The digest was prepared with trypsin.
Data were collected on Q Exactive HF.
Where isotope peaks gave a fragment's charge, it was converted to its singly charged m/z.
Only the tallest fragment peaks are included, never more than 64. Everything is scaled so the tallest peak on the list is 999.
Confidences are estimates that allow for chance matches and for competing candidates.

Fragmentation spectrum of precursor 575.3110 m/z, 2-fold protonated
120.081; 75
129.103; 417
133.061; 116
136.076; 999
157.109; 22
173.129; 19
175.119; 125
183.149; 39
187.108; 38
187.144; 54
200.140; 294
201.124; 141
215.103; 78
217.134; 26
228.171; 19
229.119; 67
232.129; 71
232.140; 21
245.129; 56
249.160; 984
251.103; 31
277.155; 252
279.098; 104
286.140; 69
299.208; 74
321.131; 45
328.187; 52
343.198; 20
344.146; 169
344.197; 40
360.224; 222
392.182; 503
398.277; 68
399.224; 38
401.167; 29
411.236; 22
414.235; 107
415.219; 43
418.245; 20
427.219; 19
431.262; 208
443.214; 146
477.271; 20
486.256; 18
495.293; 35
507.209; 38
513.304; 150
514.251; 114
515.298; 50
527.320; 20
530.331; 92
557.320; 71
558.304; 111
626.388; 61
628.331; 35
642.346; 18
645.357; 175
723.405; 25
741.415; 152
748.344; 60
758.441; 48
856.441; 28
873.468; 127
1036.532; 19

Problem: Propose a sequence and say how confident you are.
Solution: LYDIDVAKVN
ID confidence: secure, 99%

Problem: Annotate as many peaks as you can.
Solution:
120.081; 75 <?>
129.103; 417 <?>
133.061; 116 <y1>
136.076; 999 <Y immonium>
157.109; 22 <?>
173.129; 19 <?>
175.119; 125 <?>
183.149; 39 <?>
187.108; 38 <?>
187.144; 54 <?>
200.140; 294 <internal-AK>
201.124; 141 <internal-DI-CO>
215.103; 78 <y2-NH3>
217.134; 26 <?>
228.171; 19 <internal-KV>
229.119; 67 <internal-DI>
232.129; 71 <y2>
232.140; 21 <?>
245.129; 56 <?>
249.160; 984 <a2>
251.103; 31 <internal-YD-CO>
277.155; 252 <b2>
279.098; 104 <internal-YD>
286.140; 69 <internal-DVA>
299.208; 74 <internal-VAK>
321.131; 45 <?>
328.187; 52 <internal-IDV>
343.198; 20 <y3-NH3>
344.146; 169 <internal-DID>
344.197; 40 <?>
360.224; 222 <y3>
392.182; 503 <b3>
398.277; 68 <internal-VAKV>
399.224; 38 <internal-IDVA>
401.167; 29 <?>
411.236; 22 <?>
414.235; 107 <y4-NH3>
415.219; 43 <?>
418.245; 20 <?>
427.219; 19 <?>
431.262; 208 <y4>
443.214; 146 <internal-DIDV>
477.271; 20 <?>
486.256; 18 <?>
495.293; 35 <?>
507.209; 38 <internal-YDID>
513.304; 150 <y5-NH3>
514.251; 114 <?>
515.298; 50 <?>
527.320; 20 <?>
530.331; 92 <y5>
557.320; 71 <?>
558.304; 111 <?>
626.388; 61 <?>
628.331; 35 <y6-NH3>
642.346; 18 <?>
645.357; 175 <y6>
723.405; 25 <?>
741.415; 152 <y7-NH3>
748.344; 60 <?>
758.441; 48 <y7>
856.441; 28 <y8-NH3>
873.468; 127 <y8>
1036.532; 19 <y9>